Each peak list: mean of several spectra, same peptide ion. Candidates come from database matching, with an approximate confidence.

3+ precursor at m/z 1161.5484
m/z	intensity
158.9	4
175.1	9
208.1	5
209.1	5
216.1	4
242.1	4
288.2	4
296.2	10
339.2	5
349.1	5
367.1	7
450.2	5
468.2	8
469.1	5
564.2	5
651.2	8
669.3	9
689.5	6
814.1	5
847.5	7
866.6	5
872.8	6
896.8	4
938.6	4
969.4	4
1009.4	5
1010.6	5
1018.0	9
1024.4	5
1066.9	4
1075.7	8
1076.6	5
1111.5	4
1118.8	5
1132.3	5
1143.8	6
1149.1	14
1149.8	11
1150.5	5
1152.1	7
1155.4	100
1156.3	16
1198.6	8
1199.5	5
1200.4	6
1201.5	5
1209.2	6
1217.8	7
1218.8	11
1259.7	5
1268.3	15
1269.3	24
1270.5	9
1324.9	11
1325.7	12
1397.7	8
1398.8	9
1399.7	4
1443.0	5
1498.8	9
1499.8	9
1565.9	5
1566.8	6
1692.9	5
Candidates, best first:
- QPSATN(deam)SFLTGN(deam)IDNEVGHTQASSSFTSNSILR, probability 0.30
- QPSATNSFLTGN(deam)IDN(deam)EVGHTQASSSFTSNSILR, probability 0.25
- Q(deam)PSATNSFLTGN(deam)IDNEVGHTQASSSFTSNSILR, probability 0.15
- QPSATN(deam)SFLTGNIDN(deam)EVGHTQASSSFTSNSILR, probability 0.10
These differ only in where the modification sits.
Ions assigned (first sequence):
158.9	4	unknown
175.1	9	y(1)
208.1	5	b(2)-H2O
209.1	5	b(2)-NH3
216.1	4	unknown
242.1	4	unknown
288.2	4	y(2)
296.2	10	b(3)-NH3
339.2	5	unknown
349.1	5	unknown
367.1	7	b(4)-NH3
450.2	5	unknown
468.2	8	b(5)-NH3
469.1	5	unknown
564.2	5	unknown
651.2	8	unknown
669.3	9	b(7)-H2O
689.5	6	unknown
814.1	5	unknown
847.5	7	unknown
866.6	5	unknown
872.8	6	unknown
896.8	4	unknown
938.6	4	unknown
969.4	4	unknown
1009.4	5	unknown
1010.6	5	unknown
1018.0	9	y(19)++
1024.4	5	y(9)
1066.9	4	unknown
1075.7	8	y(20)++
1076.6	5	unknown
1111.5	4	y(10)
1118.8	5	unknown
1132.3	5	y(21)++
1143.8	6	unknown
1149.1	14	unknown
1149.8	11	unknown
1150.5	5	unknown
1152.1	7	unknown
1155.4	100	prec-H2O+++
1156.3	16	unknown
1198.6	8	y(11)
1199.5	5	y(11) isotope
1200.4	6	unknown
1201.5	5	unknown
1209.2	6	y(23)-H2O++
1217.8	7	unknown
1218.8	11	unknown
1259.7	5	y(24)-H2O++
1268.3	15	y(24)++
1269.3	24	unknown
1270.5	9	unknown
1324.9	11	y(25)++
1325.7	12	unknown
1397.7	8	y(13)
1398.8	9	y(26)++
1399.7	4	unknown
1443.0	5	unknown
1498.8	9	y(14)
1499.8	9	y(28)++
1565.9	5	unknown
1566.8	6	unknown
1692.9	5	y(16)

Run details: The material is from Zea mays. Precursor fragmentation: HCD. Fragment tolerance: 0.5 m/z.